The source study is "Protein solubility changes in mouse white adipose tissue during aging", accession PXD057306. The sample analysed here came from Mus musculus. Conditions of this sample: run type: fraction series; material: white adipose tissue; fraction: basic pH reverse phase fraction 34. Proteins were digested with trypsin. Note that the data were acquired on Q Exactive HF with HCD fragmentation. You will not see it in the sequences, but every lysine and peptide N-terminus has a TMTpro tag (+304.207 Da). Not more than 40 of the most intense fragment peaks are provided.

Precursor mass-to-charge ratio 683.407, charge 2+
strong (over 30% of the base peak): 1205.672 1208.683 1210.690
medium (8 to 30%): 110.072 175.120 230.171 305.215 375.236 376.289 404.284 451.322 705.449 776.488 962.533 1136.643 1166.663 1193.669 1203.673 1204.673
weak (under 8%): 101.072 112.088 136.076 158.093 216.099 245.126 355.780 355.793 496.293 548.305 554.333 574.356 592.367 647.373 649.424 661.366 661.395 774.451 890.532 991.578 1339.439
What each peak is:
immonium R-NH3: 112.088
y1-NH3: 158.093
y1: 175.120
y2-NH3: 245.126
whole tag: 305.215
y3: 375.236
a1: 376.289
b1: 404.284
b3-H2O: 574.356
b3: 592.367
y6: 661.366
b4: 705.449
y7: 774.451
b5: 776.488
b6: 890.532
y9: 962.533
b7: 991.578
Candidate sequences: {"VSTLANTLSR": 0.99}
Molecular formula: C52[13C]7H105N15[15N]2O19; Share of listed intensity explained: 33%; Bond coverage: 7 of 9; From protein: Perilipin-1 (Plin1, Q8CGN5); Organism: Mus musculus; Order not shown by the fragments: S2-T3, L8-S9